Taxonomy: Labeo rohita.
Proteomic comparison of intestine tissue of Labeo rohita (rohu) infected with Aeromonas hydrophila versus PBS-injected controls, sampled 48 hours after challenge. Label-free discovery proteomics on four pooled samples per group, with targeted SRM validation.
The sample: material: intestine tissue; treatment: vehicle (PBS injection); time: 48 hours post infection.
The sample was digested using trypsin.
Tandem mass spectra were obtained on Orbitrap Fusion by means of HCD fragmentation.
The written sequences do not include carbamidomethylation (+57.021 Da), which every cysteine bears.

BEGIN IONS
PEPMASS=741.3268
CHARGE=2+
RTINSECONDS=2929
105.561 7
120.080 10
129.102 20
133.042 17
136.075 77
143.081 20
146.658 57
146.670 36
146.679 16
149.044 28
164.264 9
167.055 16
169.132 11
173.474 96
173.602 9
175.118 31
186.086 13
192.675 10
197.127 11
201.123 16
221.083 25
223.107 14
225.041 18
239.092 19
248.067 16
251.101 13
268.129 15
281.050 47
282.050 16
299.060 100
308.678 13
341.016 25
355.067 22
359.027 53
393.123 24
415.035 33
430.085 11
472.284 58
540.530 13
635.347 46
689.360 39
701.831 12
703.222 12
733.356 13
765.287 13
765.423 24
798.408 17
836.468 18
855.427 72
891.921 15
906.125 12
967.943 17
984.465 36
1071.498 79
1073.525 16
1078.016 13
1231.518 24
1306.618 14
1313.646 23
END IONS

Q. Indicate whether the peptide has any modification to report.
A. No, none to report.

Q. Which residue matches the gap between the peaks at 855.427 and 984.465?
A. For a gap of 129.038, the match is glutamate (E), with residue mass 129.043.

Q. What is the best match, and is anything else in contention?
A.
* YSCSEGYYPTVR	probable, 90%

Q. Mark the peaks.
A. 133.042 (immonium C(cam)), 136.075 (immonium Y), 175.118 (y1), 223.107 (a2), 251.101 (b2), 393.123 (b3-H2O), 472.284 (y4), 635.347 (y5), 798.408 (y6), 855.427 (y7), 984.465 (y8), 1071.498 (y9), 1231.518 (y10)